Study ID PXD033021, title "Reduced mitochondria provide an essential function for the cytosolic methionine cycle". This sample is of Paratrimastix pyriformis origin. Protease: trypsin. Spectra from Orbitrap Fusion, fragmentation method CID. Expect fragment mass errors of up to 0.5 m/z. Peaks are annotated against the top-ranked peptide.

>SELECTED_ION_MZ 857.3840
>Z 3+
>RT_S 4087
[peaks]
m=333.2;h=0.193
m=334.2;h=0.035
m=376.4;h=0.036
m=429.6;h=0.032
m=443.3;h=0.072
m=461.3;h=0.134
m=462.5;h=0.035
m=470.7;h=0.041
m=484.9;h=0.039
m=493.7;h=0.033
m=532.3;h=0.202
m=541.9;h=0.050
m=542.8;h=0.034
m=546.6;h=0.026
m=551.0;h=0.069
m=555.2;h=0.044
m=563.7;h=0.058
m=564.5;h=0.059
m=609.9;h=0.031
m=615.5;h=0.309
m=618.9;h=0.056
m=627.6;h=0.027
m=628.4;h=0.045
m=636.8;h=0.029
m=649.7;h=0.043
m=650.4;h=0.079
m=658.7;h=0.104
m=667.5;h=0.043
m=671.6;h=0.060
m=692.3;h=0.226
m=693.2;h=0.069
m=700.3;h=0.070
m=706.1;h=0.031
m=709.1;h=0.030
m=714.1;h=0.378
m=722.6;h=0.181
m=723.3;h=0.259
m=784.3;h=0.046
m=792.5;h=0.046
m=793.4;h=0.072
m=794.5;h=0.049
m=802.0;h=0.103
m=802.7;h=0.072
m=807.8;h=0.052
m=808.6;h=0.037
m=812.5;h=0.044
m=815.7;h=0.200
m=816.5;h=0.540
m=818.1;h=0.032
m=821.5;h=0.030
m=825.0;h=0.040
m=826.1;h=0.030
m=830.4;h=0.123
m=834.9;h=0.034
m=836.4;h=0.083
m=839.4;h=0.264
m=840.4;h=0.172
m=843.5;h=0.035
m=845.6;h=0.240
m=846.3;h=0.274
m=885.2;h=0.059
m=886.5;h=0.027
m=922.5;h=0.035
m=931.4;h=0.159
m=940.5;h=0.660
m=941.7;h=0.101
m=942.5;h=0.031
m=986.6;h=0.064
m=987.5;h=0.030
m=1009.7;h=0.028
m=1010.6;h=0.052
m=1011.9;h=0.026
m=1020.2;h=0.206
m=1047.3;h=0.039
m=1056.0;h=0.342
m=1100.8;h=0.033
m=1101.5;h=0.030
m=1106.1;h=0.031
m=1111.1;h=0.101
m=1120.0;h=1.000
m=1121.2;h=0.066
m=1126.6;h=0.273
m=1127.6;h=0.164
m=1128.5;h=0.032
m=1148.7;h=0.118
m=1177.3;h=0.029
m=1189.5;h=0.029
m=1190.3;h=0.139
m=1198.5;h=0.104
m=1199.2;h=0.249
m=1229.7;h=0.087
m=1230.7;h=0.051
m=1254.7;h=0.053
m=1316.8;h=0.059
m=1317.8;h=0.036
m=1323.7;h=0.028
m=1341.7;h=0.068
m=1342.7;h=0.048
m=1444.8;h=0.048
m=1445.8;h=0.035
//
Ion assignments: 333.2 is y3 | 461.3 is y4 | 532.3 is y5 | 692.3 is y6 | 839.4 is y7 | 940.5 is y8 | 1126.6 is y9 | 1254.7 is y10 | 1341.7 is y11 | 843.5 is y14^2 | 986.6 is b7 | 1229.7 is b9 | 615.5 is b9^2 | 658.7 is b10^2 | 1444.8 is b11 | 723.3 is b11^2 | 1020.2 is b15^2 | 1198.5 is b19^2 | 714.1 is b11-H2O^2 | 693.2 is y6+i | 840.4 is y7+i | 941.7 is y8+i | 987.5 is b7+i | 1127.6 is y9+i | 1230.7 is b9+i | 1342.7 is y11+i | 1445.8 is b11+i
What it could be:
1) (tmt)-HGFENATNESQWTM(ox)C(cam)AQGTR, probability 0.99
Mods: a TMT 6/10/11-plex tag on the N-terminus, oxidation on M14 and carbamidomethylation on C15
Theoretical neutral mass: 2569.1277 Da
Share of listed intensity explained: 41%
Backbone bonds with an ion: 12 of 19
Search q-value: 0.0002
From protein: Uncharacterized protein (PAPYR_9220, A0ABQ8U8U3)
Protein's organism: Paratrimastix pyriformis